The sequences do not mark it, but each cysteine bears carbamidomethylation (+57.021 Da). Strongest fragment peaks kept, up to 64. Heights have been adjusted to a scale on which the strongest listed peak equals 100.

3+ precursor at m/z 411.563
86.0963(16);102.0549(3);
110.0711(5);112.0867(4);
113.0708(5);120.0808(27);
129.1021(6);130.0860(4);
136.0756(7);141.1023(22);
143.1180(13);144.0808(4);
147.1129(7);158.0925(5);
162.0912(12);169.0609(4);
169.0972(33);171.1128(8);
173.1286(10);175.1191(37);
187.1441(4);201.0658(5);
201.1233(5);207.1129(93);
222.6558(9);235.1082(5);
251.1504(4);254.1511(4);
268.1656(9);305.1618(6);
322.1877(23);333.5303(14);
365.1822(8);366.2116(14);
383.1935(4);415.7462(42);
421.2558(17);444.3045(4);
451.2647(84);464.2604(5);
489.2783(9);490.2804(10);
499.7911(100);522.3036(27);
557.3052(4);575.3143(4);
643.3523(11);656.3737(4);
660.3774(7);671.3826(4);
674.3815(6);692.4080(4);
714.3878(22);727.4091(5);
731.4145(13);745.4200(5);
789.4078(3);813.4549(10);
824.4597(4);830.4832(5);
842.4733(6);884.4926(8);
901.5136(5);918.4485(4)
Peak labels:
y1 175.1191
y3 444.3045
y3^2 222.6558
y5 660.3774
y6 731.4145
y6^2 366.2116
y7 830.4832
y7^2 415.7462
y8 901.5136
y8^2 451.2647
y9^2 499.7911
y9^3 333.5303
b2 235.1082
y1-NH3 158.0925
y5-NH3 643.3523
y6-NH3 714.3878
y7-NH3 813.4549
y8-NH3 884.4926
a2 207.1129
internal PA-CO 141.1023
internal AV-CO 143.1180
internal PA 169.0972
internal AV 171.1128
internal PAV 268.1656
L/I immonium 86.0963
E immonium 102.0549
R-NH3 immonium 112.0867
F immonium 120.0808
Suggested sequence: SFPAVASELRR, confident
Modified residues: none; Calculated mass: 1231.6673 Da; Backbone bonds with an ion: 7 of 10; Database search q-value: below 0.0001; Observed mass: 1231.667 Da

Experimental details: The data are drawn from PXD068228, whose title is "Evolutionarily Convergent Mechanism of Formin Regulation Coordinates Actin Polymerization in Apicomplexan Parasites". The sample comes from Toxoplasma gondii ME49. Experimental condition: strain: ME49; extract: in-gel tryptic digest. Proteolysis: trypsin. Instrument for these spectra: Orbitrap Eclipse.